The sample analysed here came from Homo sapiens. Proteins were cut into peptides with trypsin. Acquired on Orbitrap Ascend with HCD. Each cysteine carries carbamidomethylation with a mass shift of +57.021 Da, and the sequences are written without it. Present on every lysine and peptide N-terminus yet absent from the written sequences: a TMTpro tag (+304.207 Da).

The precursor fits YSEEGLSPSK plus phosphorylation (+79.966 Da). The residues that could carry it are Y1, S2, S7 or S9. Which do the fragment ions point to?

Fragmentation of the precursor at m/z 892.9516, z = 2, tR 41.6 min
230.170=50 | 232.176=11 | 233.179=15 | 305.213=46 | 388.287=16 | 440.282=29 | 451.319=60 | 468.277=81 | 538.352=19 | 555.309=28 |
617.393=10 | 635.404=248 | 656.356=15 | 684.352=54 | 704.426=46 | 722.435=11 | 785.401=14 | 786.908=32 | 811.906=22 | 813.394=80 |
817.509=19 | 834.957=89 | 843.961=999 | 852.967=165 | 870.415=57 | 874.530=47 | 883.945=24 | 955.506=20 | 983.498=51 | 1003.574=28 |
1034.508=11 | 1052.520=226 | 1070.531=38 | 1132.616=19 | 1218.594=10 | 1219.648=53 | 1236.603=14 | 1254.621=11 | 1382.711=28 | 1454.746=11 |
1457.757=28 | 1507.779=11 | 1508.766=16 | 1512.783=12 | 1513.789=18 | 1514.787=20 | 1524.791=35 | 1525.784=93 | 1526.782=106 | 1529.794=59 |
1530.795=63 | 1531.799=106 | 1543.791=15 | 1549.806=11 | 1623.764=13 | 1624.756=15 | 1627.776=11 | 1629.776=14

The peptide is YSEEGLS(+79.97)PSK; the site is S7. A modification at S7 accounts for y2 at 538.352 and y3 at 635.404, whereas one at S9 does not. There is a fit between b3 at 684.352, b4 at 813.394 and b5 at 870.415 and S7, and none between b3 at 684.352, b4 at 813.394 and b5 at 870.415 and S2. b1 at 468.277, b4 at 813.394 and b5 at 870.415 can be explained by S7 but not by Y1.

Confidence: 99%
Assignments: {"451.319": "y1", "538.352": "y2", "635.404": "y3", "468.277": "b1", "555.309": "b2", "684.352": "b3", "813.394": "b4", "870.415": "b5", "983.498": "b6", "617.393": "y3-H2O", "704.426": "y4-H3PO4", "817.509": "y5-H3PO4", "874.530": "y6-H3PO4", "1003.574": "y7-H3PO4", "1132.616": "y8-H3PO4", "1219.648": "y9-H3PO4", "1052.520": "b7-H3PO4", "1236.603": "b9-H3PO4", "440.282": "a1", "656.356": "a3", "785.401": "a4", "955.506": "a6", "843.961": "precursor-H3PO4++", "883.945": "precursor-H2O++", "305.213": "tag ion"}